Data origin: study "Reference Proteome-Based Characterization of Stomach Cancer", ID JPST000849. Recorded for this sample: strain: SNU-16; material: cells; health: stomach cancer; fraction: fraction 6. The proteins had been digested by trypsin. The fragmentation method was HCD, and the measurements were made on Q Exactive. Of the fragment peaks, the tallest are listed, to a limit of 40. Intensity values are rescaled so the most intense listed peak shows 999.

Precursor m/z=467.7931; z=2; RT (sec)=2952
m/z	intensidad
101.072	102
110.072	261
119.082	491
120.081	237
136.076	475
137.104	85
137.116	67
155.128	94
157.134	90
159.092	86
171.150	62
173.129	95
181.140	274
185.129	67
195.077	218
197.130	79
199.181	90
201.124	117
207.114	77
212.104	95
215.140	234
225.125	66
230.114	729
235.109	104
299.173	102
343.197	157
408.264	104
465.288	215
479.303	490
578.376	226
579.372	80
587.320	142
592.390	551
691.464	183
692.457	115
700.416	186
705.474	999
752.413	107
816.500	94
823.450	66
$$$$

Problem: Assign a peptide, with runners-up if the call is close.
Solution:
1) TQLLGQLR[Label:13C(6)] 98%

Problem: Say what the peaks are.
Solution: 705.474 y6+; 230.114 b2+; 592.390 y5+; 479.303 y4+; 181.140 y1+; 343.197 b3+; 101.072 imm. Q; 299.173 internal LGQ; 212.104 b2-H2O+; 816.500 y7-NH3+

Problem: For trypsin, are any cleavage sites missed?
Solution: Missed cleavages: none.